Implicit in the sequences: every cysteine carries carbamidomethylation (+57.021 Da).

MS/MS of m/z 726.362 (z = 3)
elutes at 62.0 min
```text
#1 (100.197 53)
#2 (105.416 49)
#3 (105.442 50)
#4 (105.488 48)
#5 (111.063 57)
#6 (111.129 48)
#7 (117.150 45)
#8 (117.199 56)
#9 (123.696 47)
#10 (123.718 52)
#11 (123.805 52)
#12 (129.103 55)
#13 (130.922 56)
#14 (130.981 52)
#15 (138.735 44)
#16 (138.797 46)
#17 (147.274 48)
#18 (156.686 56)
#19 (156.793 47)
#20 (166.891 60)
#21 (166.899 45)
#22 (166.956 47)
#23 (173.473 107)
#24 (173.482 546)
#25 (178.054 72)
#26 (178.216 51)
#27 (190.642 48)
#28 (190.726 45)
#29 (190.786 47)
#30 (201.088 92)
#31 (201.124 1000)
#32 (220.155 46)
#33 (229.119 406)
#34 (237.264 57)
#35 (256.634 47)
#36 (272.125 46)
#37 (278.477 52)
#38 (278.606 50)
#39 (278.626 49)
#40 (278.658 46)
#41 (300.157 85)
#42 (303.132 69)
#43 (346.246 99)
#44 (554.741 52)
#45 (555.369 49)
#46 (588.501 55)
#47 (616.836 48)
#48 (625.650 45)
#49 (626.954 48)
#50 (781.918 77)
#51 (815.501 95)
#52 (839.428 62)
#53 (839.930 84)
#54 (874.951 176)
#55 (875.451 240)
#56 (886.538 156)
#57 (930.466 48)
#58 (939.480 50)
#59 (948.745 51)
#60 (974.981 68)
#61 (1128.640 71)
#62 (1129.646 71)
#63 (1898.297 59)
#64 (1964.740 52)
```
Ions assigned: y1-H2O 129.103; int(AE) 201.088; a2 201.124; b2 229.119; int(AEA) 272.125; b3 300.157; y3 346.246; y15(2+) 781.918; y8 815.501; y16(2+) 839.428; y16(2+) isotope 839.930; y17(2+) 874.951; y17(2+) isotope 875.451; y9 886.538; y18-H2O(2+) 930.466; y19(2+) 974.981; y11 1128.640; y11 isotope 1129.646
Call: DIAEAN(+0.98)GETFNQAGLEAVAKK
Match confidence: 90%
Chemical formula: C93H149N25O35
Cleavages seen: 9 of 20
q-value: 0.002
Taxon: Nitratidesulfovibrio vulgaris
Order not shown by the fragments: D1-I2, G7-F10, N11-Q12, G14-V18, A19-K21

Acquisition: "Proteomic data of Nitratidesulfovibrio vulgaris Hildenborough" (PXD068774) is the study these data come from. Species sampled: Nitratidesulfovibrio vulgaris str. Hildenborough. The study examines how the sulfonamide antibiotic sulfamethoxazole (SMX) affects the physiology and proteome of the sulfate-reducing bacterium Nitratidesulfovibrio vulgaris Hildenborough, which transforms SMX anaerobically. Triplicate cultures grown on hydrogen plus acetate with sulfate, with or without 100 µM SMX, and SMX cultures grown with lactate and sulfate were harvested in stationary phase for label-free shotgun proteomics. Conditions of this sample: strain: Hildenborough DSM 644; material: whole cell pellet; treatment: no sulfamethoxazole; dose: 0 µM; medium: hydrogen, acetate, sulfate; time: day 31, late stationary phase; extract: tryptic digest of crude extract. Digestion: trypsin. Measured on Orbitrap Fusion (HCD).